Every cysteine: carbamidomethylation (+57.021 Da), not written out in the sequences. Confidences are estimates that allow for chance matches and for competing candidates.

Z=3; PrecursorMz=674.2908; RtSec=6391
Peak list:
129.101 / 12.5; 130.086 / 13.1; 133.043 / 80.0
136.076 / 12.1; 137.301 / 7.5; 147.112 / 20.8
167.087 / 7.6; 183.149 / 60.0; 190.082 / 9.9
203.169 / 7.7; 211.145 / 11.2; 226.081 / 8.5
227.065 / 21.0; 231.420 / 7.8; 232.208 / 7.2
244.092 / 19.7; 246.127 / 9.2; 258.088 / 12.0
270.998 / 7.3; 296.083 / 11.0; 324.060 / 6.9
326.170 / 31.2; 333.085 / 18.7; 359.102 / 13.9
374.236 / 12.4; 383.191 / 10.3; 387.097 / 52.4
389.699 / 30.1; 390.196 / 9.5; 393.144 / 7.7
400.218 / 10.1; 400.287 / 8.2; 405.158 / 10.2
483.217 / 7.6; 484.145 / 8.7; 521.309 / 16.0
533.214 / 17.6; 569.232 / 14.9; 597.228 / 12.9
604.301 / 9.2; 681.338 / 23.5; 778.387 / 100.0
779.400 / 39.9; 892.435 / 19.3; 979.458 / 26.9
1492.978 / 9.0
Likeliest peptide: (-17.03)-QDCPIDGCLSNPCFAGVK
ID confidence: near certain, 99%
Next best: none close
Modifications: cyclisation to pyroglutamate on the N-terminus; Formula: C84H129N23O29S3; Precursor mass error: +0.8 ppm; Share of listed intensity explained: 74%; Cleavages seen: 11 of 17; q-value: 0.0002; Source protein: Thrombospondin-1 (THBS1, P07996); Residues: 544-561; Organism: Homo sapiens; Measured neutral mass: 2019.851 Da; Order not shown by the fragments: Q1-D2, D6-L9, A15-V17
Peak annotations:
m/z 147.112: y1
m/z 374.236: y4
m/z 521.309: y5
m/z 681.338: y6
m/z 778.387: y7
m/z 389.699: y7^2
m/z 892.435: y8
m/z 979.458: y9
m/z 227.065: b2
m/z 387.097: b3
m/z 484.145: b4
m/z 597.228: b5
m/z 129.101: y1-H2O
m/z 130.086: y1-NH3
m/z 359.102: a3
m/z 569.232: a5
m/z 183.149: PI-CO internal
m/z 211.145: PI internal
m/z 258.088: CP internal
m/z 326.170: PID internal
m/z 333.085: DGC internal
m/z 383.191: PIDG internal
m/z 405.158: PCF internal
m/z 533.214: PCFAG internal
m/z 133.043: C(cam) immonium

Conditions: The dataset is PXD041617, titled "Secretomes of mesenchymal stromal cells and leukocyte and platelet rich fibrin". Material from Homo sapiens was analysed. Conditions of this sample: material: L-PRF conditioned medium; extract: conditioned medium, 3 kDa ultrafiltration. Digestion: trypsin. The measurements used LTQ Orbitrap Elite as the mass spectrometer and HCD for fragmentation.